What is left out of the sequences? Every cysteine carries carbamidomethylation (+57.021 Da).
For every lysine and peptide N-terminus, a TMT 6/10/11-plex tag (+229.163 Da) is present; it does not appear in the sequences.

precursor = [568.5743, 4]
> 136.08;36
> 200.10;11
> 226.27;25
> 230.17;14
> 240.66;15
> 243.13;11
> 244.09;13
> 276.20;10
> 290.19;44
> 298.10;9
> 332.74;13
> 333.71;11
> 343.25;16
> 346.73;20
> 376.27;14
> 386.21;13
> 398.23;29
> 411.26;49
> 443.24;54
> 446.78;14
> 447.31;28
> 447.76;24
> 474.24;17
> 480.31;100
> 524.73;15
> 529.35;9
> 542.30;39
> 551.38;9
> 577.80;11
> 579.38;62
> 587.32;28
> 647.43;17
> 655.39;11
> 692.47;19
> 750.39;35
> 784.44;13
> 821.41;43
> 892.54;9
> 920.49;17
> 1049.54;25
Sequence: SVLHEVMEQQTLSIAK - 99%
Elemental formula: C94[13C]8H173N23[15N]2O30S | Mass error: -1.3 ppm | Source protein: DNA replication licensing factor MCM4 (MCM4, P33991) | Position in protein: 585-600 | Species: Homo sapiens | Order not fixed by the main ion series: S1-L3, M7-E8, Q9-L12, S13-I14
Matched peaks:
> 136.08;36 (none)
> 200.10;11 (none)
> 226.27;25 (none)
> 230.17;14 (intact tag)
> 240.66;15 (none)
> 243.13;11 (none)
> 244.09;13 (none)
> 276.20;10 (none)
> 290.19;44 (none)
> 298.10;9 (none)
> 332.74;13 (none)
> 333.71;11 (b4++)
> 343.25;16 (none)
> 346.73;20 (none)
> 376.27;14 (y1)
> 386.21;13 (none)
> 398.23;29 (b5++)
> 411.26;49 (none)
> 443.24;54 (none)
> 446.78;14 (none)
> 447.31;28 (y2)
> 447.76;24 (b6++)
> 474.24;17 (none)
> 480.31;100 (none)
> 524.73;15 (none)
> 529.35;9 (b3)
> 542.30;39 (none)
> 551.38;9 (none)
> 577.80;11 (b8++)
> 579.38;62 (none)
> 587.32;28 (none)
> 647.43;17 (y4)
> 655.39;11 (none)
> 692.47;19 (none)
> 750.39;35 (none)
> 784.44;13 (none)
> 821.41;43 (none)
> 892.54;9 (none)
> 920.49;17 (none)
> 1049.54;25 (none)

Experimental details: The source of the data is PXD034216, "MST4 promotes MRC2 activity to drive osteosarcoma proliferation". The origin of the sample is Homo sapiens. Experimental condition: strain: SaOS-2; material: osteosarcoma cells; tmt mix: MST4 overexpression and empty vector control, three replicates each. The peptides come from proteins digested with trypsin. Recorded with HCD fragmentation (instrument: Orbitrap Fusion).